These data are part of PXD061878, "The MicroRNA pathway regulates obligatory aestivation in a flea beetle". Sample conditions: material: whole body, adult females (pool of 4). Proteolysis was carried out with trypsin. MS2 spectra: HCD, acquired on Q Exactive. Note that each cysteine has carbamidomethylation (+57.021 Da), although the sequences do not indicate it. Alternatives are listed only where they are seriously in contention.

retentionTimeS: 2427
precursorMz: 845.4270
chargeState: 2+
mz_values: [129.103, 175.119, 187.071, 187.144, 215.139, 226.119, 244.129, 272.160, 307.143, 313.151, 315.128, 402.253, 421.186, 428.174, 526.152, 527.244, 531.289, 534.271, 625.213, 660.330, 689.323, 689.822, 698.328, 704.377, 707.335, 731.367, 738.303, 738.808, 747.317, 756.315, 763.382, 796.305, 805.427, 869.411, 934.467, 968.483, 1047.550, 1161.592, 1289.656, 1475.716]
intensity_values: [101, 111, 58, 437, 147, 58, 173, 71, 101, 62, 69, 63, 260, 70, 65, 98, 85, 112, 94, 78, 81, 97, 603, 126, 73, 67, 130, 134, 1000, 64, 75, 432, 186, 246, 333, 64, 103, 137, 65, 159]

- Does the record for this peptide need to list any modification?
  No modifications to list.

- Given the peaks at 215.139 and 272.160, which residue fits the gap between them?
  Gap: 57.021 | Match: glycine (G) | Residue mass: 57.021

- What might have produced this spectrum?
    TIGEQNIETGLINCK - very high, 99%

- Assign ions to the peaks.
  187.144 is a2+ | 934.467 is y8+ | 421.186 is y3+ | 805.427 is y7+ | 1475.716 is y13+ | 215.139 is b2+ | 1161.592 is y10+ | 704.377 is y6+ | 534.271 is y4+ | 1047.550 is y9+ | 129.103 is y1-H2O+ | 307.143 is y2+ | 272.160 is b3+ | 315.128 is int. GEQ | 1289.656 is y11+

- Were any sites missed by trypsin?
  No site was missed.

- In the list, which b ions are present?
  b2 and b3.

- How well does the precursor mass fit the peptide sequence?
  The theoretical value, m/z 845.4274, yields a relative error of -0.5 ppm.

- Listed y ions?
  y2, y3, y4, y6, y7, y8, y9, y10, y11 and y13.